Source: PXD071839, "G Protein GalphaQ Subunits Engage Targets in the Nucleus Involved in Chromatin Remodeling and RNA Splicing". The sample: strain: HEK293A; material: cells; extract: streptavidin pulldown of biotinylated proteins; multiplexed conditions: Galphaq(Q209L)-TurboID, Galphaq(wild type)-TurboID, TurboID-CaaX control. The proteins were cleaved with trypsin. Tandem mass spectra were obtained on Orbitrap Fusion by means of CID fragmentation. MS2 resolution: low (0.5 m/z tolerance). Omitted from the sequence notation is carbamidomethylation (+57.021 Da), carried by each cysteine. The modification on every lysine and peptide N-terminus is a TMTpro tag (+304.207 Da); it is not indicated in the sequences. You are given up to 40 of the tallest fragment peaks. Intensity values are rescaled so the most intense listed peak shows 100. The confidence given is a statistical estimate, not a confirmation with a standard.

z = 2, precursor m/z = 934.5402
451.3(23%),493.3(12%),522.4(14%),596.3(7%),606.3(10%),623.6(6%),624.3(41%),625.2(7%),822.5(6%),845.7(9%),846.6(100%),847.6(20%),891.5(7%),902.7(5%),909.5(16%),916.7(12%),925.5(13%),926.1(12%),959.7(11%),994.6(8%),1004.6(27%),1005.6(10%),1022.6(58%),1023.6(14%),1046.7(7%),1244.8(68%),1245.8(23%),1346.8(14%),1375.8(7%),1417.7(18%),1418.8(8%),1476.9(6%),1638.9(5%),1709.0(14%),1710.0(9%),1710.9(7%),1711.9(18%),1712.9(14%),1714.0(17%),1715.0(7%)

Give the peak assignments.
y1 451.3, y2 522.4, y5 846.6, y6 959.7, y7 1046.7, y9 1244.8, y10 1375.8, y11 1476.9, b2 493.3, b3 624.3, b5 822.5, b6 909.5, b7 1022.6, b10 1346.8, b11 1417.7, b3-H2O 606.3, b6-H2O 891.5, b7-H2O 1004.6, a3 596.3, a7 994.6, parent-H2O++ 925.5, b3 iso1 625.2, y5 iso1 847.6, b7-H2O iso1 1005.6, b7 iso1 1023.6, y9 iso1 1245.8, b11 iso1 1418.8

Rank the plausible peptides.
1. STMPTSLPNLAK, 0.99